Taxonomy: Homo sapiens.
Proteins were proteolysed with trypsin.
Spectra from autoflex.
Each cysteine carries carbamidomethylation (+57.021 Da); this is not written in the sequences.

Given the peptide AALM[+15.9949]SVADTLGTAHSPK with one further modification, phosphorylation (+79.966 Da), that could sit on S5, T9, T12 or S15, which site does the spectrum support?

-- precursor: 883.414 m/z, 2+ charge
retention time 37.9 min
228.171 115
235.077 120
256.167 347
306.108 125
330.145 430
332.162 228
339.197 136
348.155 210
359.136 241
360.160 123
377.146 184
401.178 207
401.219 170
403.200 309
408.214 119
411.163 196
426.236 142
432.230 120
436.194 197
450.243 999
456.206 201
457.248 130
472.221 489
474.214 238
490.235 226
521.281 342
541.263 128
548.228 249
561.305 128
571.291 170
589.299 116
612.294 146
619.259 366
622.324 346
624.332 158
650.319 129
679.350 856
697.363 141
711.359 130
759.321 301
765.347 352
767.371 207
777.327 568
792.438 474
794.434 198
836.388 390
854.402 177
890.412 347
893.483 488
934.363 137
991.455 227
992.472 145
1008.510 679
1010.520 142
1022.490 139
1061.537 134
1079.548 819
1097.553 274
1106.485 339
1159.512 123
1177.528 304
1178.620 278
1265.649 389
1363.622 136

S15, not T12, is consistent with y3 at 411.163 and y5 at 619.259. The observation of y5 at 619.259, y7 at 777.327 and y8 at 890.412 is consistent with S15 and inconsistent with T9. y5 at 619.259, y7 at 777.327 and y8 at 890.412 can be matched with the modification on S15, but not with it on S5. Result: site S15, AALM[+15.9949]SVADTLGTAHS[+79.9663]PK.

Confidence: 99%
What each peak is: 228.17 (a3), 256.17 (b3), 332.16 (internal ALM[+15.9949]), 348.16 (internal LM[+15.9949]S), 403.20 (b4), 411.16 (y3), 426.24 (b5-CH4SO), 450.24 (y4-H3PO4), 472.22 (b5-H2O), 490.24 (b5), 521.28 (y5-H3PO4), 561.31 (a6), 571.29 (b6-H2O), 589.30 (b6), 619.26 (y5), 622.32 (y6-H3PO4), 679.35 (y7-H3PO4), 759.32 (y7-H2O), 777.33 (y7), 792.44 (y8-H3PO4), 890.41 (y8), 893.48 (y9-H3PO4), 991.46 (y9), 1008.51 (y10-H3PO4), 1079.55 (y11-H3PO4), 1106.49 (y10), 1159.51 (y11-H2O), 1177.53 (y11), 1178.62 (y12-H3PO4), 1265.65 (y13-H3PO4), 1363.62 (y13)